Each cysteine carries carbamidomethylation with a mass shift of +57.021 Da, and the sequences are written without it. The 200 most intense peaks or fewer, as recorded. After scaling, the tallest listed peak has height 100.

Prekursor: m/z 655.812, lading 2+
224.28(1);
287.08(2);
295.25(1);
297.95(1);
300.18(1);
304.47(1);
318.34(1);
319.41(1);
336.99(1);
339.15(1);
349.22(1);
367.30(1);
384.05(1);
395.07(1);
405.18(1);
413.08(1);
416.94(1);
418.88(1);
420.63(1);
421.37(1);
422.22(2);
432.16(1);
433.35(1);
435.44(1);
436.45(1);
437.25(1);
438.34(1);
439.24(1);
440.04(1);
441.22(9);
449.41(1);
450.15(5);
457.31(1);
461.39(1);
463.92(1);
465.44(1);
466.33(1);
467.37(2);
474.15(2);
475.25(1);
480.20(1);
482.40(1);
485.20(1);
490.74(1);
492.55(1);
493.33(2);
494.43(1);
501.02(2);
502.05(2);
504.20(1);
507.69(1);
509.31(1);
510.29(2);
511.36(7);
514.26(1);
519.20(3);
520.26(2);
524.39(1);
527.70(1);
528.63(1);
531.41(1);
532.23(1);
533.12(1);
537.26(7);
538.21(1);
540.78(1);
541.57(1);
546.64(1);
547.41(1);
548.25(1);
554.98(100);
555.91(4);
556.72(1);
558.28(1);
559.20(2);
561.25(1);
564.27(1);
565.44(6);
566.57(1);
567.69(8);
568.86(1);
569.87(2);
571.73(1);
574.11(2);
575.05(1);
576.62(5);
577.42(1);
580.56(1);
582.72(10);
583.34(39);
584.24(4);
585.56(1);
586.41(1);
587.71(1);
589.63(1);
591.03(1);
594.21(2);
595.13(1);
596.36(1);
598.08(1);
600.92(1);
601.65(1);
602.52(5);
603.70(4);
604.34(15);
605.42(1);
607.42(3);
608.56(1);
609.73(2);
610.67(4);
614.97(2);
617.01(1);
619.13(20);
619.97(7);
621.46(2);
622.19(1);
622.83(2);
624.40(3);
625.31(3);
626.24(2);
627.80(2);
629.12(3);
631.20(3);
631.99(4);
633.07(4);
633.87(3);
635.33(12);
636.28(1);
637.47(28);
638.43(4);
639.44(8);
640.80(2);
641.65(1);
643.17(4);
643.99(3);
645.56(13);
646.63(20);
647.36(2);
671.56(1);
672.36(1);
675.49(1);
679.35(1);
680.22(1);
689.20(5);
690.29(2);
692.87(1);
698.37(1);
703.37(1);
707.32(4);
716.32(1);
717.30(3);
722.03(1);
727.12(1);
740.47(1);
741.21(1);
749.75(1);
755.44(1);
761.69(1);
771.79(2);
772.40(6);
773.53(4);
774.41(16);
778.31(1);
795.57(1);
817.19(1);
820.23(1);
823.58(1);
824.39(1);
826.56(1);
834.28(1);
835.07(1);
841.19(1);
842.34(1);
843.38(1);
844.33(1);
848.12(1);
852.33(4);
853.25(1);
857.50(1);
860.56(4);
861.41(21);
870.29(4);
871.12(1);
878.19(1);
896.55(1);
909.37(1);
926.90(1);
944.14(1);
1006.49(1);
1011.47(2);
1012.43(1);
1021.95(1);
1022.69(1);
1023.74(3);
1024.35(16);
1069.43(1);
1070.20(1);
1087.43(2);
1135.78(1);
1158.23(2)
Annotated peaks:
ion	m/z
y(4)	441.22
y(5) +Y	604.34
y(6) +I	717.30
y(7) +G	774.41
y(8) +S	861.41
y(9) +Y	1024.35
b(4)	450.15
b(5) +S	537.26
b(7) +GI	707.32
b(8) +Y	870.29
b(5)-H2O	519.20
b(8)-H2O	852.33
precursor-H2O++	646.63
b(5) isotope	538.21
y(5) isotope	605.42
b(8)-H2O isotope	853.25
b(8) isotope	871.12
Possible peptides:
- TGQYSGIYGCAK[Label:13C(6)]	99%
Calculated monoisotopic mass: 1309.6068 Da
Cleavages seen: 6 of 11
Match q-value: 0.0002
Protein match: Mitochondrial adenyl nucleotide antiporter SLC25A24 (Slc25a24, Q8BMD8)
Residues whose order the peaks leave open: T1-Q3, G9-K12

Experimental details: Material from Mus musculus was analysed. Recorded for this sample: strain: TtT/GF; material: cultured cells; silac mix: vehicle (light) and TGFβ (heavy); fraction: fraction 20. Enzymatic digestion was performed using trypsin. The experiment used LTQ Orbitrap as its mass spectrometer. Fragments were measured at unit resolution, so match them within 0.5 m/z.